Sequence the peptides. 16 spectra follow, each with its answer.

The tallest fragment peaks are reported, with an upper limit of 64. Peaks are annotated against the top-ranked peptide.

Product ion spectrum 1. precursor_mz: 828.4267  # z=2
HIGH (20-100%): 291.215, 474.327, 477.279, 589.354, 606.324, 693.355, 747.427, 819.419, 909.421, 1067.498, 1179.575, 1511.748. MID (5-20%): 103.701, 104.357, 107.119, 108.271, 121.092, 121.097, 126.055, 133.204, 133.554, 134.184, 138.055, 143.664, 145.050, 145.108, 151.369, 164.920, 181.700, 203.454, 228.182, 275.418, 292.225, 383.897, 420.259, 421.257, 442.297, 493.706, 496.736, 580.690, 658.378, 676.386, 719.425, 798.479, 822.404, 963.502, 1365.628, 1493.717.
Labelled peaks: y_1 291.22 | y_3 477.28 | b_3 589.35 | y_5 693.36 | prec-H2O 2+ 819.42 | y_9 1067.50 | y_7 909.42 | y_4 606.32 | b_9 1179.58 | b_2 474.33 | b_5 747.43 | b_4 676.39 | b_11 1365.63 | b_7 963.50 | y_6 822.40 | b_4-H2O 658.38 | y_2 420.26 | a_5 719.43 | intact tag 145.11
Leading candidate: (itraq4)-GK(itraq4)DSASESEGEK(itraq4)
Assignment confidence: secure, 99%
Matched intensity: 63%; Bonds covered: 10 of 11; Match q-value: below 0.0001; Protein: Cylicin-2 (Cylc2, A0A571BEE2); Species: Mus musculus

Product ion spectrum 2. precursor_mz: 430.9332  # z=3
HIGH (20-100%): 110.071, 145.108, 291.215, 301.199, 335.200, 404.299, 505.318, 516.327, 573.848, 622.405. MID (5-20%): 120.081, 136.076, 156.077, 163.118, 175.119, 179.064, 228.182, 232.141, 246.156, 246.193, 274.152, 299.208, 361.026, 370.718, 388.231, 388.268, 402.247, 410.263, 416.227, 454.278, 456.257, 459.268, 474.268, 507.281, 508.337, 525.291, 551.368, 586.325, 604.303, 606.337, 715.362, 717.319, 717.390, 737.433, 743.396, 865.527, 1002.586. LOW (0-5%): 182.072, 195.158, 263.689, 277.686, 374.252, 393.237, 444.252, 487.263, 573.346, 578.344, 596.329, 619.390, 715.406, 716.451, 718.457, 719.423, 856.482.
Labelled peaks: y_1 291.22 | b_3 2+ 335.20 | y_2 404.30 | intact tag 145.11 | H immonium 110.07 | y_4 622.41 | y_6 2+ 505.32 | y_5 737.43 | y_3 551.37 | b_4 2+ 370.72 | int K(itraq4)D 388.23 | F immonium 120.08 | int K(itraq4)DA 459.27 | int K(itraq4)DAF 606.34 | b_2 2+ 277.69 | y_5-H2O 719.42 | b_5 2+ 444.25
Leading candidate: (itraq4)-HK(itraq4)DAFLK(itraq4)
Assignment confidence: secure, 99%
Matched intensity: 50%; Bonds covered: 6 of 6; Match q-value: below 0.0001; Protein: Dihydrolipoyllysine-residue succinyltransferase component of 2-oxoglutarate dehydrogenase complex, mitochondrial (Dlst, Q9D2G2); Species: Mus musculus

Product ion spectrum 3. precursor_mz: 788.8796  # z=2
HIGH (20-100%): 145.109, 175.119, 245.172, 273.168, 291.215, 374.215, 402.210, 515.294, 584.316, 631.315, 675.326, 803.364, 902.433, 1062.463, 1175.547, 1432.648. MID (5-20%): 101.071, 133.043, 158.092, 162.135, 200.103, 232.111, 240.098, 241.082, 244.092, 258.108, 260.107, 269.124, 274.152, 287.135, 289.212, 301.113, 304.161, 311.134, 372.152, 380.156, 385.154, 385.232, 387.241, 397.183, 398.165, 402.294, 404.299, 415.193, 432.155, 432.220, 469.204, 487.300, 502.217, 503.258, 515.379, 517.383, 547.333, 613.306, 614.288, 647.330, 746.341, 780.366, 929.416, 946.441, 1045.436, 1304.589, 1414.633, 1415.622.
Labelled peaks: y_5 631.32 | y_1 175.12 | b_1 273.17 | b_2 402.21 | intact tag 145.11 | b_3 515.29 | y_9 1062.46 | y_7 803.36 | b_4 675.33 | a_2 374.22 | y_10 1175.55 | a_1 245.17 | y_8 902.43 | y_5-NH3 614.29 | y_1-NH3 158.09 | y_11 1304.59 | y_5-H2O 613.31 | a_3 487.30 | y_4 503.26 | int GDQ 301.11 | C(cam) immonium 133.04 | y_2-NH3 287.14 | int QE 258.11 | int GDQA 372.15 | int C(cam)V-CO 232.11 | a_4 647.33 | b_7 946.44 | y_3-NH3 415.19 | int QA 200.10 | y_2 304.16 | y_3 432.22 | int DQ 244.09 | int C(cam)VGD 432.16 | Q immonium 101.07 | prec-NH3 2+ 780.37 | b_7-NH3 929.42 | int C(cam)V 260.11 | int QE-H2O 240.10 | y_9-NH3 1045.44 | y_6 746.34
Leading candidate: (itraq4)-QELC(cam)VGDQAQER
Assignment confidence: secure, 99%
Matched intensity: 75%; Bonds covered: 11 of 11; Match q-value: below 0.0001; Protein: Actin-related protein T3 (Actrt3, Q8BXF8); Species: Mus musculus

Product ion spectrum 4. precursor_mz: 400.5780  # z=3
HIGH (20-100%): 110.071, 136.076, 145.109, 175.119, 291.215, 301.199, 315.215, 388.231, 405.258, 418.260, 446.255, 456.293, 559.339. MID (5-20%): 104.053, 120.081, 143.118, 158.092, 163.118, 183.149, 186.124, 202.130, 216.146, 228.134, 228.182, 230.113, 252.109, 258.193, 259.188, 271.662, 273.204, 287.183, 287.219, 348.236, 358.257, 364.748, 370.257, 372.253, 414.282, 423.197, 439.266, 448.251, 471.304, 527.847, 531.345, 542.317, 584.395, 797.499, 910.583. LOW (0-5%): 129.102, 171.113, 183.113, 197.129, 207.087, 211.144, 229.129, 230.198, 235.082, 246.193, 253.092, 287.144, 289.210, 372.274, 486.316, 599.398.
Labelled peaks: H immonium 110.07 | b_3 446.26 | b_2 315.22 | y_2 405.26 | y_1 291.22 | a_3 418.26 | b_4 559.34 | intact tag 145.11 | y_2-NH3 388.23 | b_1 202.13 | y_3 2+ 271.66 | a_2 287.22 | y_3 542.32 | a_4 531.35 | y_1-H2O 273.20 | int HN 252.11 | M immonium 104.05
Leading candidate: (itraq4)-GLMLVHNK(itraq4)
Assignment confidence: secure, 99%
Matched intensity: 58%; Bonds covered: 7 of 7; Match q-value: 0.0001; Protein: Glucosamine-6-phosphate deaminase 1 (Gnpda1, O88958); Species: Mus musculus

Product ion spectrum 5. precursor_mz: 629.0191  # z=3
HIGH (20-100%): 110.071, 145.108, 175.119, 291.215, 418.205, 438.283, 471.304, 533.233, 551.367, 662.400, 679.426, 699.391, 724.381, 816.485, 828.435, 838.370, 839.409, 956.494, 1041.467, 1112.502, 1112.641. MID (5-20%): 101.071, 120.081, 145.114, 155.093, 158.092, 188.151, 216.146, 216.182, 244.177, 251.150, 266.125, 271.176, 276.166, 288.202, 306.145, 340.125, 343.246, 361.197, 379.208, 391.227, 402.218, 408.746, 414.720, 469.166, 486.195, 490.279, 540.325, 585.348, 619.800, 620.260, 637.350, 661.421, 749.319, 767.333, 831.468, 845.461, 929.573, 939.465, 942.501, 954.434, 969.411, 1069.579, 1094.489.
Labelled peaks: y_2 438.28 | H immonium 110.07 | y_1 291.22 | intact tag 145.11 | y_3 551.37 | y_4-NH3 662.40 | y_4 679.43 | b_7 956.49 | y_5 816.49 | b_6 828.44 | b_3 471.30 | b_5 699.39 | b_1 244.18 | b_2 343.25 | b_4 585.35 | y_5 2+ 408.75 | F immonium 120.08 | a_1 216.18 | int HQ 266.13 | b_8 1069.58 | y_6 929.57 | int QLH 379.21 | Q immonium 101.07 | b_7-NH3 939.47 | int LH 251.15 | int QNNE 486.20
Leading candidate: (itraq4)-VVQNNEQLHQLFK(itraq4)
Assignment confidence: secure, 99%
Matched intensity: 46%; Bonds covered: 12 of 12; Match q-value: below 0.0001

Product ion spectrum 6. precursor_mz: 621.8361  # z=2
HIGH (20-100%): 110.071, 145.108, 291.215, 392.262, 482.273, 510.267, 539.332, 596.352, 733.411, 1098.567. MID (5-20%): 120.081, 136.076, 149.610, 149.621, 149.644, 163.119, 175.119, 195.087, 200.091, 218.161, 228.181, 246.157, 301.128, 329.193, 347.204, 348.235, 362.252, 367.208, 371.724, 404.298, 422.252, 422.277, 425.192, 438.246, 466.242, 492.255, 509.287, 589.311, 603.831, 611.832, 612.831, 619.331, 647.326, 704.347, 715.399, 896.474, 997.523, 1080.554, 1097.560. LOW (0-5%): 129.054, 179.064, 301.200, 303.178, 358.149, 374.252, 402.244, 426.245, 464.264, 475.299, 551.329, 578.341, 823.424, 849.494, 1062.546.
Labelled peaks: y_4 596.35 | y_1 291.22 | y_5 733.41 | y_2 392.26 | H immonium 110.07 | a_3 482.27 | intact tag 145.11 | y_3 539.33 | b_3 510.27 | b_2 347.20 | a_1 218.16 | a_4 619.33 | y_7 997.52 | y_6 896.47 | y_5 2+ 367.21 | b_1 246.16 | Y immonium 136.08 | prec-H2O 2+ 612.83 | int HG 195.09 | b_4 647.33 | b_2-H2O 329.19 | b_3-H2O 492.26 | F immonium 120.08 | int YH 301.13 | y_5-H2O 715.40 | b_5 704.35 | y_4-H2O 578.34 | y_2-H2O 374.25 | int YHG 358.15
Leading candidate: (itraq4)-TTYHGFTK(itraq4)
Assignment confidence: secure, 99%
Matched intensity: 71%; Bonds covered: 7 of 7; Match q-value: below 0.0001; Protein: Beta-galactosidase-1-like protein 2 (Glb1l2, Q3UPY5); Species: Mus musculus

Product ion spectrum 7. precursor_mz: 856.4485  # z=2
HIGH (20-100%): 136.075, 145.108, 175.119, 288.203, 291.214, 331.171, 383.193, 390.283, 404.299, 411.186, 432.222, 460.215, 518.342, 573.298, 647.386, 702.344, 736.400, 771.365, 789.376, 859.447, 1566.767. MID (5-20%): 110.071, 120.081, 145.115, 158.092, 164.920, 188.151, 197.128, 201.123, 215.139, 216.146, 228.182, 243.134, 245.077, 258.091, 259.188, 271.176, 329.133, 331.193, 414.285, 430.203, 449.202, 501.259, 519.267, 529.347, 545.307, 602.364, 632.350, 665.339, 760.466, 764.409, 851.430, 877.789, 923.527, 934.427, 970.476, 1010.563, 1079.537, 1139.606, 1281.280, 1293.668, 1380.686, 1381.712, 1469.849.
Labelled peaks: b_3 460.22 | y_1 291.21 | b_2 331.17 | intact tag 145.11 | b_4 573.30 | y_3 518.34 | y_2 404.30 | a_3 432.22 | Y immonium 136.08 | b_5 702.34 | b_6 789.38 | y_4 647.39 | b_6-H2O 771.37 | a_1 188.15 | y_10 1381.71 | y_7 1010.56 | y_6 923.53 | y_5 760.47 | int EI 243.13 | b_1 216.15 | int EI-CO 215.14 | int DE 245.08 | b_7-H2O 934.43 | a_4 545.31 | y_8 1139.61
Leading candidate: (itraq4)-ADEIESYLENLK(itraq4)
Assignment confidence: secure, 99%
Matched intensity: 51%; Bonds covered: 11 of 11; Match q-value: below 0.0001; Protein: Transmembrane protein 87A (Tmem87a, Q8BXN9); Species: Mus musculus

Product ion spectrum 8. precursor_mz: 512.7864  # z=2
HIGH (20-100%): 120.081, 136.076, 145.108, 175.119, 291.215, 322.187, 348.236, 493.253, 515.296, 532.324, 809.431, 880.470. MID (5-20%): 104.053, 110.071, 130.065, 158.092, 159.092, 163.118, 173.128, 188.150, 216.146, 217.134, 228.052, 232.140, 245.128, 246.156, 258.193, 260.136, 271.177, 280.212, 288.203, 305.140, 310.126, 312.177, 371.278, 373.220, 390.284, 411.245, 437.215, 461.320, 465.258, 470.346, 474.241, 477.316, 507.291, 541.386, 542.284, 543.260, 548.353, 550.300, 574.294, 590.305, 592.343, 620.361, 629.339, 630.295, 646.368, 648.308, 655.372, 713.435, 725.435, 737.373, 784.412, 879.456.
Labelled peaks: y_1 175.12 | y_6 809.43 | b_3 493.25 | y_4-NH3 515.30 | y_4 532.32 | Y immonium 136.08 | intact tag 145.11 | F immonium 120.08 | y_5 646.37 | y_1-NH3 158.09 | a_1 188.15 | b_1 216.15 | y_2-NH3 271.18 | b_4 590.31 | y_5-NH3 629.34 | b_5 737.37 | y_2 288.20 | a_3 465.26
Leading candidate: (itraq4)-AYNPFLR
Assignment confidence: secure, 99%
Matched intensity: 43%; Bonds covered: 6 of 6; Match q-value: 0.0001; Protein: Probable thioesterase PNKD (Pnkd, Q69ZP3); Species: Mus musculus

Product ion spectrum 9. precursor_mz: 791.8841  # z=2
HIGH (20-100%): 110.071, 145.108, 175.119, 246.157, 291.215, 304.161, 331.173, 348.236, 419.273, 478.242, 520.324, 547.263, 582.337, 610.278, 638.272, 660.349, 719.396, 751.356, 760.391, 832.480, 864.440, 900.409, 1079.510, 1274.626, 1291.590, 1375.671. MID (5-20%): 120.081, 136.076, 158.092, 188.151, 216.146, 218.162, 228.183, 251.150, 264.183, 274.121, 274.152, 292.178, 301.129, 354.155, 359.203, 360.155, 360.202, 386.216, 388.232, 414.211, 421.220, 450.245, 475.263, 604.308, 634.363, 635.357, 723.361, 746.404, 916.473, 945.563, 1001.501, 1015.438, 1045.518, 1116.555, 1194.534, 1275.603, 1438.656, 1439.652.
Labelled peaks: intact tag 145.11 | y_1 175.12 | y_4 520.32 | y_11 1291.59 | y_9 1079.51 | b_1 292.18 | a_1 264.18 | y_1-NH3 158.09 | F immonium 120.08 | y_10 1194.53 | y_5 635.36
Leading candidate: (itraq4)-FPDNNSEDFVVR
Assignment confidence: probable, 90%
Matched intensity: 19%; Bonds covered: 6 of 11; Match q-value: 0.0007; Protein: Cilia- and flagella-associated protein 91 (Cfap91, Q8BRC6); Species: Mus musculus

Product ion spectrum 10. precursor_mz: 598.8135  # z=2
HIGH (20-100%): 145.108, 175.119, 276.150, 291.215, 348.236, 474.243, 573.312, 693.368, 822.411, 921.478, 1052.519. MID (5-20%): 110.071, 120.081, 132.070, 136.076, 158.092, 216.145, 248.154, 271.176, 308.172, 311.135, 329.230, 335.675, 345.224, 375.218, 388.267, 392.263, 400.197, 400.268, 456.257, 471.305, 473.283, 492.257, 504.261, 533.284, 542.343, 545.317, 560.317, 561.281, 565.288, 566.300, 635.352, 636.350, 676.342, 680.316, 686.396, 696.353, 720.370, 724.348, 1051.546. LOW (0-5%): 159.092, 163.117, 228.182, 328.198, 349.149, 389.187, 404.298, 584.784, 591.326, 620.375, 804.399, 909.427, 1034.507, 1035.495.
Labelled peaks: y_8 921.48 | y_1 175.12 | intact tag 145.11 | y_6 693.37 | y_7 822.41 | b_1 276.15 | Y immonium 136.08 | y_1-NH3 158.09 | a_1 248.15 | b_4 561.28 | b_3 504.26 | b_2 375.22 | y_5 636.35 | y_2-NH3 271.18 | b_5 724.35 | y_6-NH3 676.34 | a_4 533.28 | a_5 696.35 | y_4-NH3 456.26 | y_3 345.22 | y_4 473.28 | b_7 909.43 | y_3-NH3 328.20 | y_7-H2O 804.40 | int GYQ 349.15
Leading candidate: (itraq4)-MVEGYQGLR
Assignment confidence: secure, 99%
Matched intensity: 46%; Bonds covered: 8 of 8; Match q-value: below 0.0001; Protein: Plectin (Plec, Q9QXS1); Species: Mus musculus

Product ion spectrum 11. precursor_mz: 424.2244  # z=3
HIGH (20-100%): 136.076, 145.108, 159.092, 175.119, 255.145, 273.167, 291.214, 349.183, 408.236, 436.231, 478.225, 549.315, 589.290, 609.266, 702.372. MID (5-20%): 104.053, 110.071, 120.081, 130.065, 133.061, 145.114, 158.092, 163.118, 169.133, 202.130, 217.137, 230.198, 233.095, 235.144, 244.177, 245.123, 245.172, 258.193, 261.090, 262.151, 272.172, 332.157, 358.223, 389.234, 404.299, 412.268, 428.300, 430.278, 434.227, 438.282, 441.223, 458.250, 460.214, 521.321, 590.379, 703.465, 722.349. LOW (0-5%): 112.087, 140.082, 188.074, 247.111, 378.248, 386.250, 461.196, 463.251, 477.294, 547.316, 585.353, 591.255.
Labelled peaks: b_3 436.23 | a_3 408.24 | y_1 175.12 | y_5 609.27 | y_4 478.23 | b_4 549.32 | Y immonium 136.08 | intact tag 145.11 | b_2 273.17 | y_3 349.18 | y_1-NH3 158.09 | a_4 521.32 | M immonium 104.05 | y_4-H2O 460.21 | y_2-NH3 245.12 | a_2 245.17 | int ME-CO 233.10 | b_1 202.13 | y_3-NH3 332.16 | y_6 722.35 | y_2 262.15 | int ME 261.09 | R-NH3 immonium 112.09 | y_4-NH3 461.20 | y_5-H2O 591.26
Leading candidate: (itraq4)-GAYLLMESSR
Assignment confidence: secure, 99%
Matched intensity: 58%; Bonds covered: 9 of 9; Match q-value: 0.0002; Protein: Monoglyceride lipase (Mgll, O35678); Species: Mus musculus

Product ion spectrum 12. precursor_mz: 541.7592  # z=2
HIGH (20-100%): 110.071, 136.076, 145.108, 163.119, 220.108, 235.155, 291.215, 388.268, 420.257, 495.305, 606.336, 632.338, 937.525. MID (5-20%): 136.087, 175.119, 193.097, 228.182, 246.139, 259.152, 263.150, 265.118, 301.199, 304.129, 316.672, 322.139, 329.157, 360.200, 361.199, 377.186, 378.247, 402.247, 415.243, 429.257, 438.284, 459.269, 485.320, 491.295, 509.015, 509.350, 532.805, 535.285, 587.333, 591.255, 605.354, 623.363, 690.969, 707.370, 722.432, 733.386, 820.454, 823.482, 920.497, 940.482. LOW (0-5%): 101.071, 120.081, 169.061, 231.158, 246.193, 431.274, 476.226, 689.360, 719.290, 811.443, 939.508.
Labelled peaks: y_1 291.22 | Y immonium 136.08 | y_2 420.26 | intact tag 145.11 | y_4 632.34 | y_3 535.29 | y_2-H2O 402.25 | a_3 322.14 | y_4 2+ 316.67 | y_5 733.39 | b_2-H2O 169.06
Leading candidate: (ac)-SGYTPDEK(itraq4)
Assignment confidence: secure, 99%
Matched intensity: 35%; Bonds covered: 5 of 7; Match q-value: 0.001; Protein: NADH dehydrogenase [ubiquinone] 1 beta subcomplex subunit 6 (Ndufb6, Q3UIU2); Species: Mus musculus

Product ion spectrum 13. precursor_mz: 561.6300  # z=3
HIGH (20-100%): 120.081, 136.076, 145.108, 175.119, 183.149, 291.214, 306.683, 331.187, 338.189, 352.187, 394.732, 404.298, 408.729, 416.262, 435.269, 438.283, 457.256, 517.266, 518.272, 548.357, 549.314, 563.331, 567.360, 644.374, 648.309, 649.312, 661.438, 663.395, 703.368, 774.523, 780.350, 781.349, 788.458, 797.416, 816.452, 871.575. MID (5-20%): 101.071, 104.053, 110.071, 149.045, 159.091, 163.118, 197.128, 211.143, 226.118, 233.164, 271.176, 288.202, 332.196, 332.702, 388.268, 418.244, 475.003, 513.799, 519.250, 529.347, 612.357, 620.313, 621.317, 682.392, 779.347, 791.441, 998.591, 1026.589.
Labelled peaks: y_1 291.21 | F immonium 120.08 | y_2 438.28 | y_4 663.40 | b_3 648.31 | intact tag 145.11 | y_3-NH3 549.31 | b_2 517.27 | b_1 331.19 | y_5 791.44 | M immonium 104.05 | Q immonium 101.07 | b_4 779.35 | y_4 2+ 332.20 | a_3 620.31 | W immonium 159.09
Leading candidate: (itraq4)-WWMMLQPQFK(itraq4)
Assignment confidence: secure, 99%
Matched intensity: 29%; Bonds covered: 8 of 9; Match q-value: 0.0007; Protein: CMP-N-acetylneuraminate-beta-galactosamide-alpha-2,3-sialyltransferase 2 (St3gal2, Q11204); Species: Mus musculus

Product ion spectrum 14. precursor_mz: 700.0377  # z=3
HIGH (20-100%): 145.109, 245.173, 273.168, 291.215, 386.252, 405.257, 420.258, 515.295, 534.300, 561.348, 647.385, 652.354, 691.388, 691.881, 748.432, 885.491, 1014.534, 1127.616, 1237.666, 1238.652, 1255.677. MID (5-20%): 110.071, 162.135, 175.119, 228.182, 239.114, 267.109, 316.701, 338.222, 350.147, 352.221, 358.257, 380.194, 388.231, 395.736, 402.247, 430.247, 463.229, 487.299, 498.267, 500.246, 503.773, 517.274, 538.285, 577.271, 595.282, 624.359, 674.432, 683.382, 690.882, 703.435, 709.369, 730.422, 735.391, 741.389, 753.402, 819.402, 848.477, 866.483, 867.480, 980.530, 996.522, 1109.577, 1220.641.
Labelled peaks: y_1 291.22 | intact tag 145.11 | y_4 561.35 | y_2 405.26 | y_3-NH3 487.30 | b_8-H2O 2+ 538.29 | b_7 2+ 503.77 | b_6-H2O 2+ 430.25 | b_5 2+ 395.74 | b_3 2+ 316.70 | b_4 2+ 352.22 | b_4 703.44 | y_5 674.43 | y_2-NH3 388.23
Leading candidate: (itraq4)-K(itraq4)NTASSESESDLGVNK(itraq4)
Assignment confidence: probable, 90%
Matched intensity: 19%; Bonds covered: 8 of 15; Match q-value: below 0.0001; Protein: Cylicin-1 (Cylc1, A0A1B0GR13); Species: Mus musculus

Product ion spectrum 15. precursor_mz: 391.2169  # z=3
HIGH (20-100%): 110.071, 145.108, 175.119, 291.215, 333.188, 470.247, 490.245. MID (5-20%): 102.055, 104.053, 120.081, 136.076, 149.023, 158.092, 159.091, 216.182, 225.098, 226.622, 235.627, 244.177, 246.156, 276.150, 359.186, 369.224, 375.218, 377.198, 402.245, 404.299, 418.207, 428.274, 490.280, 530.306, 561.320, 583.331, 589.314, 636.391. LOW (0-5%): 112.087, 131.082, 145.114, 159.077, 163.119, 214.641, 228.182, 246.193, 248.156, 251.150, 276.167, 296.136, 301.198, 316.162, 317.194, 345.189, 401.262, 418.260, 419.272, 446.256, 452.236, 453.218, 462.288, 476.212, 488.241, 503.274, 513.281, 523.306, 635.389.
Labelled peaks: b_3 490.25 | H immonium 110.07 | y_1 175.12 | y_3 333.19 | y_4 470.25 | intact tag 145.11 | y_4 2+ 235.63 | y_1-NH3 158.09 | b_4 589.31 | int HS 225.10 | b_1 244.18 | M immonium 104.05 | y_2 246.16 | b_2 375.22 | y_4-H2O 2+ 226.62 | y_5 583.33 | a_1 216.18 | a_4 561.32 | y_4-NH3 453.22 | y_4-H2O 452.24 | int IH 251.15 | y_3-NH3 316.16 | int SA 159.08 | int SA-CO 131.08 | R-NH3 immonium 112.09 | int HSA 296.14
Leading candidate: (itraq4)-VMDVIHSAR
Assignment confidence: secure, 99%
Matched intensity: 62%; Bonds covered: 8 of 8; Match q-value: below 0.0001; Protein: CDP-diacylglycerol--glycerol-3-phosphate 3-phosphatidyltransferase, mitochondrial (Pgs1, Q8BHF7); Species: Mus musculus

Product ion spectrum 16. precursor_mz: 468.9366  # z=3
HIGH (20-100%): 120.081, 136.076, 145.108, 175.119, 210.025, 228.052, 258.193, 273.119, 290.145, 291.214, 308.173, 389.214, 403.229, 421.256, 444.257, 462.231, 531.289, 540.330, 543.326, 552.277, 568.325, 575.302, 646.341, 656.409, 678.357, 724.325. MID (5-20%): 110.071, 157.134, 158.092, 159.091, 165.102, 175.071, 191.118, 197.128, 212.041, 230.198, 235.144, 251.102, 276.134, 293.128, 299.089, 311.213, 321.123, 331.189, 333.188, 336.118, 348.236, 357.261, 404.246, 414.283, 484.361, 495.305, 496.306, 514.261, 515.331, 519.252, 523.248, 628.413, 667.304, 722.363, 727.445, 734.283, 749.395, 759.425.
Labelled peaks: y_1 175.12 | F immonium 120.08 | b_4 543.33 | y_4 531.29 | y_5 678.36 | y_2 290.15 | intact tag 145.11 | y_3 403.23 | b_5 656.41 | y_2-NH3 273.12 | b_1 258.19 | y_1-NH3 158.09 | b_3 414.28 | a_4 515.33 | y_4-NH3 514.26 | y_6 749.40 | b_2 357.26 | b_6 727.45 | a_1 230.20 | a_5 628.41
Leading candidate: (itraq4)-LVGEIAFQLDR
Assignment confidence: probable, 95%
Competing matches: (itraq4)-IVGEIAFQLDR (outside chance, 5%)
Mass alone cannot separate the I and L versions.
Matched intensity: 43%; Bonds covered: 10 of 10; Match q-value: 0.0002

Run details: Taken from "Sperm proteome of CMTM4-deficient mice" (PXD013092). The biological source of the sample is Mus musculus. The protease here was trypsin. Measured on Q Exactive.